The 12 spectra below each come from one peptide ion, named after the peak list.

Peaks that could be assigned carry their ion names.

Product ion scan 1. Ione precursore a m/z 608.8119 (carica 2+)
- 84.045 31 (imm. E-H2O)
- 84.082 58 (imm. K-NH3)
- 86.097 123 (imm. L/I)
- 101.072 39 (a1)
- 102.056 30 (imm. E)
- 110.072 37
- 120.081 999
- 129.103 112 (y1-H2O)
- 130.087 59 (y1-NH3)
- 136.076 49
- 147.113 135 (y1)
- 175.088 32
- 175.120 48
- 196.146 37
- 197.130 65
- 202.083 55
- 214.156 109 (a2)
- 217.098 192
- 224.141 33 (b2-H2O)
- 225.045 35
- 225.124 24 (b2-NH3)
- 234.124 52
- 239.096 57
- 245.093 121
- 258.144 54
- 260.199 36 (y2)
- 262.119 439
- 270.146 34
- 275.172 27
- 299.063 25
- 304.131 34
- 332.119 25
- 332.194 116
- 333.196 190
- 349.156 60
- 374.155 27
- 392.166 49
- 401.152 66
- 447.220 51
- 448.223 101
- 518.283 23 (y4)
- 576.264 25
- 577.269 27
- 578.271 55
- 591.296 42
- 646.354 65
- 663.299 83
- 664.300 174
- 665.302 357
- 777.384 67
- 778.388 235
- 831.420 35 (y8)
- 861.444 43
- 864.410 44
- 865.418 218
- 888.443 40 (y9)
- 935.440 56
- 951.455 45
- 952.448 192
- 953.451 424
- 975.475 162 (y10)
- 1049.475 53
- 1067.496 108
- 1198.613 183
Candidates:
1. QLSGGQGAEELK: fairly high

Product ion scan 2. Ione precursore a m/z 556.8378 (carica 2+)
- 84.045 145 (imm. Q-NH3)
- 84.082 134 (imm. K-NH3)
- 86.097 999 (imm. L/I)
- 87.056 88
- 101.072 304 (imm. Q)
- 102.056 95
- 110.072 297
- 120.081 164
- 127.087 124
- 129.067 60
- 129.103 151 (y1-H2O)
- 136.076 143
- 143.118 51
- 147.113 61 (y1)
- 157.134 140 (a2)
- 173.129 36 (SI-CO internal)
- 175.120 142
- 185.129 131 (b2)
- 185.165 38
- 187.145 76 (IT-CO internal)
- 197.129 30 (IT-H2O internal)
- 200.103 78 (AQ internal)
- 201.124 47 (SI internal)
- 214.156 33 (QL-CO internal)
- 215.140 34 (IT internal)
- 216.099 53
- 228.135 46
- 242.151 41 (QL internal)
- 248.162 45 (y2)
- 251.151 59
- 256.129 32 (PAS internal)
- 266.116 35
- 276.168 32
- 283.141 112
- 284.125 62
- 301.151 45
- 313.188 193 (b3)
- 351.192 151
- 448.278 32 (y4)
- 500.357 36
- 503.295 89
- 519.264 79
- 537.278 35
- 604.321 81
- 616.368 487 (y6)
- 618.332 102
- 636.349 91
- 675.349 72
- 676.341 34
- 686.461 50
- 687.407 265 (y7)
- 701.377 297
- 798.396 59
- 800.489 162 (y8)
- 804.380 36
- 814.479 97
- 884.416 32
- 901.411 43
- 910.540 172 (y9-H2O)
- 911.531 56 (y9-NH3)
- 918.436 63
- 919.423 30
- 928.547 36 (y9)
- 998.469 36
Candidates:
1. LAQLAPASITK: high

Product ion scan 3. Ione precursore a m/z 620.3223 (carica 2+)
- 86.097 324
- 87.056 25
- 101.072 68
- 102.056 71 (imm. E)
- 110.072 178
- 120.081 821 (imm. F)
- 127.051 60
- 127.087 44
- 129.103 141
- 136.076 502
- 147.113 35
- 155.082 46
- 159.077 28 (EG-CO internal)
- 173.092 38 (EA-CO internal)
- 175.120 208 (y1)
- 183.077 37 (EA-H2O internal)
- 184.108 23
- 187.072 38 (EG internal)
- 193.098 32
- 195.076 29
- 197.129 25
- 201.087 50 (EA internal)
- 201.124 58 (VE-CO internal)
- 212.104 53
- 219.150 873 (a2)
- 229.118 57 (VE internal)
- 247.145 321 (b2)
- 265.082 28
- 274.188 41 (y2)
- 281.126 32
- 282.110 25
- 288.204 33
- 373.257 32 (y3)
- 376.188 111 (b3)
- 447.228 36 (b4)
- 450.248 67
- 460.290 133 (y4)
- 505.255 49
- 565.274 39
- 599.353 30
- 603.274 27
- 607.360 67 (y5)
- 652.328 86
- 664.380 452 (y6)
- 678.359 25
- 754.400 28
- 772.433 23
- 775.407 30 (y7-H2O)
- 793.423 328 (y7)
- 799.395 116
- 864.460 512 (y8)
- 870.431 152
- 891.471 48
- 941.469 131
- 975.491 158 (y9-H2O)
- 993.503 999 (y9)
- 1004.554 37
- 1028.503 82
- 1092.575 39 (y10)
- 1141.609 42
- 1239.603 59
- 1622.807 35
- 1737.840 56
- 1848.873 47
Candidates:
1. FVEAEGFSVVR: high

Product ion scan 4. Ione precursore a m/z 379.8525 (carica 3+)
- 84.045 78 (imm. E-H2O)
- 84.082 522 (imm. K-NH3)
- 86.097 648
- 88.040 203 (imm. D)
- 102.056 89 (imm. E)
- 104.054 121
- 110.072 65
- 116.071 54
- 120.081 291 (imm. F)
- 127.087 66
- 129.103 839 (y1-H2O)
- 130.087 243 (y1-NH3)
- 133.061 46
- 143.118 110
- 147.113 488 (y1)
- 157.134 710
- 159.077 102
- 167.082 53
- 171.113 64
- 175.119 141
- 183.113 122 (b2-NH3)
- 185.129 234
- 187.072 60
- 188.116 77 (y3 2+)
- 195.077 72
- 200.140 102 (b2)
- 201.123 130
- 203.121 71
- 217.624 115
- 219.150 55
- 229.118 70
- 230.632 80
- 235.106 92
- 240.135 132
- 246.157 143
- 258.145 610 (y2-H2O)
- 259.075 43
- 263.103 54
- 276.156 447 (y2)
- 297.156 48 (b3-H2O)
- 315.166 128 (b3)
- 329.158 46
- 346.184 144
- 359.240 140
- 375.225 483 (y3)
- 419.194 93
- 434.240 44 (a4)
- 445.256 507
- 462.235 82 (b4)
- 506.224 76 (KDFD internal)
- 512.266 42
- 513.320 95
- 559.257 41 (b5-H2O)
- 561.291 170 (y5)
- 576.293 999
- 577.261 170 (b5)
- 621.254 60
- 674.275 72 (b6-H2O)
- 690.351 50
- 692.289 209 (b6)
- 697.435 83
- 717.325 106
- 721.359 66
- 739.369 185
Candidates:
1. AKDFDDAVEK: high

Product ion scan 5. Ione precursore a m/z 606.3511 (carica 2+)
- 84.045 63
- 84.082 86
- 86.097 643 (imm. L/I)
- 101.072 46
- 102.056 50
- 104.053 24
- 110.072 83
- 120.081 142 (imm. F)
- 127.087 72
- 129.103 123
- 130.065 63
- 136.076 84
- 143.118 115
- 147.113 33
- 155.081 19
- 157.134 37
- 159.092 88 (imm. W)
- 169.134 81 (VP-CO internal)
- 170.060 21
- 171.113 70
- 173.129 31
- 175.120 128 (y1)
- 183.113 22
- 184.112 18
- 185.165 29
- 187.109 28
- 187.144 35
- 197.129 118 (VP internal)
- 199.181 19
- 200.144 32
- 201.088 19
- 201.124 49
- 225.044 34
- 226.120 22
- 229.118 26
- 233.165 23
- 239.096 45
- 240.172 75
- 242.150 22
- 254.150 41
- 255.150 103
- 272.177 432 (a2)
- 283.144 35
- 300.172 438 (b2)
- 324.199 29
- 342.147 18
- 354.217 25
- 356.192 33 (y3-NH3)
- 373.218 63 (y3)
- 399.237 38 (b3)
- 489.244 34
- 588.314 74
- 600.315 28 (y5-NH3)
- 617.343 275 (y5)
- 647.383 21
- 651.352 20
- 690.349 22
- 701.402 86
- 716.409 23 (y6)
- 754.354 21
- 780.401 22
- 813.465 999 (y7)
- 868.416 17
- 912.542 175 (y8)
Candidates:
1. WLVPVPFPTR: high

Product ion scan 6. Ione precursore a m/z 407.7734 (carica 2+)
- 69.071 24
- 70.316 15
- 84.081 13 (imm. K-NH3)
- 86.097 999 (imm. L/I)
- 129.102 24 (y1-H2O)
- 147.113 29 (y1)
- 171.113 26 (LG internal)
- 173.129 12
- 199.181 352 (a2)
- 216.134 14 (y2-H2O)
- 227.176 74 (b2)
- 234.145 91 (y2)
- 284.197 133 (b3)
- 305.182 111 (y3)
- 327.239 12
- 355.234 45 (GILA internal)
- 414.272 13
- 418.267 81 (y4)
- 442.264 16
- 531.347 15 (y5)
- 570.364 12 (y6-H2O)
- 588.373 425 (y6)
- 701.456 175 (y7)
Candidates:
1. ILGILASK: high

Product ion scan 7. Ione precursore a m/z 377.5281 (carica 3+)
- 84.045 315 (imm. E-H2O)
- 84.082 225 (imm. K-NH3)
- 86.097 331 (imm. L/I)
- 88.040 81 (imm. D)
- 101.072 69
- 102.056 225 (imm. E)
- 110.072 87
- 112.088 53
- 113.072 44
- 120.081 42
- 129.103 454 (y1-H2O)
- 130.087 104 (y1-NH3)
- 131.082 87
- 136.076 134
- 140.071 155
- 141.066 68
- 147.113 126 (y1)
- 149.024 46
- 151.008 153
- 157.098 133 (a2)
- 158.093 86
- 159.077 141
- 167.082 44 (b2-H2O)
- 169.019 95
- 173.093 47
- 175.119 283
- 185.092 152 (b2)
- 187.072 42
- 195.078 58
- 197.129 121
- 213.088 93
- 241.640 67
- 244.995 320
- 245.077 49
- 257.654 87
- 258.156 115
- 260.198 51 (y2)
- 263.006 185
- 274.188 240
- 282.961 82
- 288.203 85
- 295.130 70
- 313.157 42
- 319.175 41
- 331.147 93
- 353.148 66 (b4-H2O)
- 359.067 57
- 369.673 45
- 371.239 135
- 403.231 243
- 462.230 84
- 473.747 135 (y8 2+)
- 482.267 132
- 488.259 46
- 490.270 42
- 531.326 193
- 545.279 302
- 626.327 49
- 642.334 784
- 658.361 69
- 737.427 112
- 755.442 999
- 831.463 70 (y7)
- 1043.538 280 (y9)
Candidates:
1. SPDAENEKLK: high

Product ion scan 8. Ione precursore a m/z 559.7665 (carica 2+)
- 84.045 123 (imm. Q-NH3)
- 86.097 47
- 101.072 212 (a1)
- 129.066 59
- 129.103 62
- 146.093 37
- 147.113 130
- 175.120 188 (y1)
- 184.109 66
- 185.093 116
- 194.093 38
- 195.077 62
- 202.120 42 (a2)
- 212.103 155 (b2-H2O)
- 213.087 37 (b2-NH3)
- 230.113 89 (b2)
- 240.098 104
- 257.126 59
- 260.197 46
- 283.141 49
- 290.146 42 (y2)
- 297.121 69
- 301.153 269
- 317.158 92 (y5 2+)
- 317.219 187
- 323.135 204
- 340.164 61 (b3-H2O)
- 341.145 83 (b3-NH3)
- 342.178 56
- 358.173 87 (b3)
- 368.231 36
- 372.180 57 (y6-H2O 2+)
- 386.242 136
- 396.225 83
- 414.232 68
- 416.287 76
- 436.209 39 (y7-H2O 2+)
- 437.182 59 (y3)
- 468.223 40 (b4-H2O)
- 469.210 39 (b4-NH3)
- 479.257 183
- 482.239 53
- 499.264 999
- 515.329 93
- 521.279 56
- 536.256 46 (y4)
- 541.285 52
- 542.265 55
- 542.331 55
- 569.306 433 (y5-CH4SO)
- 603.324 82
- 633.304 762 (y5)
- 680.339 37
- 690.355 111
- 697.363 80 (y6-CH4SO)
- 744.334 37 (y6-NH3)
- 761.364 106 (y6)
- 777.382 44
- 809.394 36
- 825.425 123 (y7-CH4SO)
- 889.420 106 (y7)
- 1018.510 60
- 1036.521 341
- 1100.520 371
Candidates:
1. QTQQPVM(ox)DR: high

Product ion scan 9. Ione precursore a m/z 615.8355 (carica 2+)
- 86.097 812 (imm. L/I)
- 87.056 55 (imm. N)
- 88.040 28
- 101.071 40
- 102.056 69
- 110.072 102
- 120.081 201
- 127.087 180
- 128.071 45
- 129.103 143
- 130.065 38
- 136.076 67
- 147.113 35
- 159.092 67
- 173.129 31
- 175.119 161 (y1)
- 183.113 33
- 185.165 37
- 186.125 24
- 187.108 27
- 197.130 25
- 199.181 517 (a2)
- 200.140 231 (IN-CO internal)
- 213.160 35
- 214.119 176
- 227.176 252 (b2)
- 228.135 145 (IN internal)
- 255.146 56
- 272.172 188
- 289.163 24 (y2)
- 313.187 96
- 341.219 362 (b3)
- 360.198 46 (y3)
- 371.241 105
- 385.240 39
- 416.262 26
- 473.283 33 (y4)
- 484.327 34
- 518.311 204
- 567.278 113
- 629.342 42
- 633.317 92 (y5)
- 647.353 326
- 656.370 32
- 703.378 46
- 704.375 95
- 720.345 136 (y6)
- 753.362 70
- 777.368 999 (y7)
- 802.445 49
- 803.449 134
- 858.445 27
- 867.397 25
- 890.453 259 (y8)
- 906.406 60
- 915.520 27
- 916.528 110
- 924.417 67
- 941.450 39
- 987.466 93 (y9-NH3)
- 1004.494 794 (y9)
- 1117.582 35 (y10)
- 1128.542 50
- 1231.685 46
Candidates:
1. IINIGSC(cam)LANR: high

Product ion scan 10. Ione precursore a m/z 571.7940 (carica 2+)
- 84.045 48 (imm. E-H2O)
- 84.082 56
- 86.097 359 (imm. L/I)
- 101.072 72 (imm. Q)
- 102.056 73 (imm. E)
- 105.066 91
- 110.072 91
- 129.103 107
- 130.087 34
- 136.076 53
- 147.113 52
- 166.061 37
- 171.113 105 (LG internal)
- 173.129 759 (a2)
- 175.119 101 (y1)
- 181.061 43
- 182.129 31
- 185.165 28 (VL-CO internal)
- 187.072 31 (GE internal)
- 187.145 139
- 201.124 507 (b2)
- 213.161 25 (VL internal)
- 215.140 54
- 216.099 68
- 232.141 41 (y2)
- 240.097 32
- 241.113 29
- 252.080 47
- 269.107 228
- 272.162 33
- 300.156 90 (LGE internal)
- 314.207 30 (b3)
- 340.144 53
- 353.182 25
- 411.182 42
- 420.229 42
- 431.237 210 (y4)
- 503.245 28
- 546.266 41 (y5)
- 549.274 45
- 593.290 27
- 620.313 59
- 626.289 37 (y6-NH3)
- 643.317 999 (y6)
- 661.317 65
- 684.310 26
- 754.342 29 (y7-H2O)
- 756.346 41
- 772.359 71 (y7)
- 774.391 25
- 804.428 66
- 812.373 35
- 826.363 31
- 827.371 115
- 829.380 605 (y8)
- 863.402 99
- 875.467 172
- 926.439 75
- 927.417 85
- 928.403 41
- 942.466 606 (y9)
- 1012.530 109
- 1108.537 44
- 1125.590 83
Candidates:
1. TVLGEPDAQGR: high

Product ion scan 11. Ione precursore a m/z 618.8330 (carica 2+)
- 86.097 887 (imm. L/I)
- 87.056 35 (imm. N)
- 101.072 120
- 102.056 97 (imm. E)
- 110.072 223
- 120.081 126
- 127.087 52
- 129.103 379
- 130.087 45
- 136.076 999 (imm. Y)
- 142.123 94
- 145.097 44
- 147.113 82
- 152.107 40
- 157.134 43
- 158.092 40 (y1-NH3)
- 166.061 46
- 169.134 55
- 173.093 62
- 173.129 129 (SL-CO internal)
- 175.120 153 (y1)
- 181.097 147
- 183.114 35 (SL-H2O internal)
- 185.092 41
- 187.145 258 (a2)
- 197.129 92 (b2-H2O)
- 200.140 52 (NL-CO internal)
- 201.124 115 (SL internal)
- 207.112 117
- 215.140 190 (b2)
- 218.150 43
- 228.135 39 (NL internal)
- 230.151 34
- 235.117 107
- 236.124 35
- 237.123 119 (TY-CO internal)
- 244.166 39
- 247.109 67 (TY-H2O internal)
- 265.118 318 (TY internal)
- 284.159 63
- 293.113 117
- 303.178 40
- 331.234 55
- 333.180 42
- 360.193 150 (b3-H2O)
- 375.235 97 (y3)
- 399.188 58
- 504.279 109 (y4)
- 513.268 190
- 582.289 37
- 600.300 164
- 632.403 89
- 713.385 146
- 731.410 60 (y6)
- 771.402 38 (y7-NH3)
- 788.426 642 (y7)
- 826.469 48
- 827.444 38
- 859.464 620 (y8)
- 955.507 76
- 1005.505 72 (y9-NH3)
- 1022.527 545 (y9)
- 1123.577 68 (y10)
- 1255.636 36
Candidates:
1. LTYAGNLESLR: high

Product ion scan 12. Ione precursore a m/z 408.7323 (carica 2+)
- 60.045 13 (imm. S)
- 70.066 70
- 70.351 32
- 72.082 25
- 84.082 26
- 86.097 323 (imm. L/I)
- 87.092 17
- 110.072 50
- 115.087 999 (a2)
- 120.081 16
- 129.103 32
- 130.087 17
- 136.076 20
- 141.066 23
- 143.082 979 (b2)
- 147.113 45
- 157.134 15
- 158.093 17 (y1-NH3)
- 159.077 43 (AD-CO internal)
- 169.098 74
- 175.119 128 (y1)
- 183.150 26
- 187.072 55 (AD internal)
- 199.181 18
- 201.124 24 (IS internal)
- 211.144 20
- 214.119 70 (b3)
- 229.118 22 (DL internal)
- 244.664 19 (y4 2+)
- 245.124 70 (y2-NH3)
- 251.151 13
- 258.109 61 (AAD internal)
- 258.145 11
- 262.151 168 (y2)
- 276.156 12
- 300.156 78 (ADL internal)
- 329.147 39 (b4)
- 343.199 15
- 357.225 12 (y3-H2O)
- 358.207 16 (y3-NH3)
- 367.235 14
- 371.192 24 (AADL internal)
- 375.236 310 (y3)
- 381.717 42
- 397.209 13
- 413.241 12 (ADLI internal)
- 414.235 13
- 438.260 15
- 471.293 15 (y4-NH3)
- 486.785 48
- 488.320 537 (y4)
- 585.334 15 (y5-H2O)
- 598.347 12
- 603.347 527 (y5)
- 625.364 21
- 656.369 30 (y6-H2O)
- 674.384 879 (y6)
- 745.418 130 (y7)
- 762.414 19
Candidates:
1. AAADLISR: high

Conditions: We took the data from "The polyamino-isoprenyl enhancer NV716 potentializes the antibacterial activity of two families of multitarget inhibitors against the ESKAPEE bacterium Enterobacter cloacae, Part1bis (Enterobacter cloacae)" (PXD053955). The sample originates from Enterobacter cloacae. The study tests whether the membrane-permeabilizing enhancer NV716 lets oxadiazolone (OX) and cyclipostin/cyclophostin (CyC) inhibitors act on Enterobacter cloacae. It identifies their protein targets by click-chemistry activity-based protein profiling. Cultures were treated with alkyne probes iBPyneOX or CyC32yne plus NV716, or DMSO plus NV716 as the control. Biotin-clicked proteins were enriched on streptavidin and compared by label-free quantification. Proteolysis: trypsin. The instrument in this experiment was Q Exactive Plus. The peak lists were processed by MaxQuant, which moves fragments of known charge to their 1+ m/z.